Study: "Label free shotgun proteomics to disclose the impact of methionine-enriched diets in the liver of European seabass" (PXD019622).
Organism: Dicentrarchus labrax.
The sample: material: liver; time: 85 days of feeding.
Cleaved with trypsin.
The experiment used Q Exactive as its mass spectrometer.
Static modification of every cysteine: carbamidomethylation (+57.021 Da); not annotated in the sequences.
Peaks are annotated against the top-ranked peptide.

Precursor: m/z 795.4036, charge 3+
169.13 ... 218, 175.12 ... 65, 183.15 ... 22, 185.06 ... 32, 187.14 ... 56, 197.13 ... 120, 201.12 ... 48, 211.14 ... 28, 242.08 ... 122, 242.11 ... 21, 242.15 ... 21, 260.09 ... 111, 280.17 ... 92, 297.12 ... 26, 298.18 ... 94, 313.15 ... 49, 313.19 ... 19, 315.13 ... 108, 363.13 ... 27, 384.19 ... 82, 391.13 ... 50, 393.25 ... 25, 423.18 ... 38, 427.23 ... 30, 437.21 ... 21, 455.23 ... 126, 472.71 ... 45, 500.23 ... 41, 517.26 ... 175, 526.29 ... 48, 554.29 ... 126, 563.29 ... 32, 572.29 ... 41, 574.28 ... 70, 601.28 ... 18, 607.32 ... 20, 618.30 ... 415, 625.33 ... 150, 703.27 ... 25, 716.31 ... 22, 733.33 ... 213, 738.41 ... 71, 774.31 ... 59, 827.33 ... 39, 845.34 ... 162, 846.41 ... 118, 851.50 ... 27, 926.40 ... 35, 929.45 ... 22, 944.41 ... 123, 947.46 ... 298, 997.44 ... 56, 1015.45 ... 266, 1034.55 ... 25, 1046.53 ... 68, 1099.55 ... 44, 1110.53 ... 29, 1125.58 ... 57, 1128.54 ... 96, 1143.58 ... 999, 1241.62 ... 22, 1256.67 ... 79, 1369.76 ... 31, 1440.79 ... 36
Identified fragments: 169.13 -> internal-PV-CO, 175.12 -> y_1, 183.15 -> internal-LP-CO, 185.06 -> b_2-H2O, 197.13 -> internal-PV, 201.12 -> internal-VT, 211.14 -> internal-LP, 242.08 -> b_3-H2O, 242.11 -> internal-PSG, 242.15 -> internal-AAV, 260.09 -> b_3, 280.17 -> internal-PVT-H2O, 298.18 -> internal-PVT, 313.15 -> internal-PSGA, 313.19 -> internal-AAAV, 363.13 -> a_4, 384.19 -> internal-PSGAA, 391.13 -> b_4, 455.23 -> internal-PSGAAA, 500.23 -> y_4-NH3, 517.26 -> y_4, 563.29 -> y_10-H2O 2+, 572.29 -> y_10 2+, 601.28 -> y_5-NH3, 618.30 -> y_5, 703.27 -> b_8, 716.31 -> y_6-NH3, 733.33 -> y_6, 774.31 -> b_9, 827.33 -> b_10-H2O, 845.34 -> b_10, 846.41 -> y_7, 926.40 -> b_11-H2O, 929.45 -> y_8-H2O, 944.41 -> b_11, 947.46 -> y_8, 997.44 -> b_12-H2O, 1015.45 -> b_12, 1046.53 -> y_9, 1110.53 -> b_13-H2O, 1125.58 -> y_10-H2O, 1128.54 -> b_13, 1143.58 -> y_10, 1241.62 -> b_14, 1256.67 -> y_11, 1369.76 -> y_12, 1440.79 -> y_13
Sequence: N[Deamidated]SGMPSGAAAVAILPVTLDTPMNR, probability 99%
Calculated mass: 2383.1876 Da
Error: +0.6 ppm
Bond coverage: 16 of 23
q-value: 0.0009
Source protein: Dihydropteridine reductase (A0A8C4FEM5)
Position in protein: 162-185
Observed mass: 2383.189 Da